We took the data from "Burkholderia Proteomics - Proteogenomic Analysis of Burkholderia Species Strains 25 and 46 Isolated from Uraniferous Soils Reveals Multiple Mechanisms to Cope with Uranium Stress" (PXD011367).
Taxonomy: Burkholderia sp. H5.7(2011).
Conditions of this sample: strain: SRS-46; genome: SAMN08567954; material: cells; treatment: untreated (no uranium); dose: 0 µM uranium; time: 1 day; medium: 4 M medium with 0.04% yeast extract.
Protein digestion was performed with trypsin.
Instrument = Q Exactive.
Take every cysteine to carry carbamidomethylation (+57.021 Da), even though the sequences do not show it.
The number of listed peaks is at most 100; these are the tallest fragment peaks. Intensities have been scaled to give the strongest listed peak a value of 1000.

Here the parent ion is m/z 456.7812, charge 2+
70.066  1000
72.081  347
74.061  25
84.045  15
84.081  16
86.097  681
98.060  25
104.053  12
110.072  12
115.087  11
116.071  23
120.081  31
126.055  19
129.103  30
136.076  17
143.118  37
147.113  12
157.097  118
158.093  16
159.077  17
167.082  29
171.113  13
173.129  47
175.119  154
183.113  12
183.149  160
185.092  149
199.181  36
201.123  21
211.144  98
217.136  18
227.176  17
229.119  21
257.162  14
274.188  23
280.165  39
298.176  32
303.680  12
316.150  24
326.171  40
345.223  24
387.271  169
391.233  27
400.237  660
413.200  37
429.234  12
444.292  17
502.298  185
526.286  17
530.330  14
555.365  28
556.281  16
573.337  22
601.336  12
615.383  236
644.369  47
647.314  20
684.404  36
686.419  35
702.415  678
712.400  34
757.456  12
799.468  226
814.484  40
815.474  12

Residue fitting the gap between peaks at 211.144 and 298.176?
The spacing comes out at 87.032. That corresponds to serine (S), residue mass 87.032.

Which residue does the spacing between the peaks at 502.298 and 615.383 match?
Measured gap 113.085 versus residue mass 113.084: a match to leucine or isoleucine (L/I).

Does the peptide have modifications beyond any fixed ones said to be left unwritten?
Modifications to report: none.

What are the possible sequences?
  LPSLDLVR (prob. 99%)

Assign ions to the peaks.
imm. P at 70.066, imm. V at 72.081, imm. L/I at 86.097, y1-NH3 at 158.093, internal PS-H2O at 167.082, internal SL-CO at 173.129, y1 at 175.119, internal SL-H2O at 183.113, a2 at 183.149, internal PS at 185.092, internal SL at 201.123, b2 at 211.144, internal LD at 229.119, y2-NH3 at 257.162, y2 at 274.188, b3-H2O at 280.165, b3 at 298.176, internal SLD at 316.150, y3 at 387.271, y7-H2O^2+ at 391.233, y7^2+ at 400.237, internal SLDL at 429.234, y4 at 502.298, b5 at 526.286, y5 at 615.383, y6-H2O at 684.404, y6 at 702.415, y7 at 799.468
Looks chimeric with: VGLNELLR, 2+, precursor 457.28. Ions: b2 at 157.097, y4 at 530.330, y5 at 644.369, y6 at 757.456, y7 at 814.484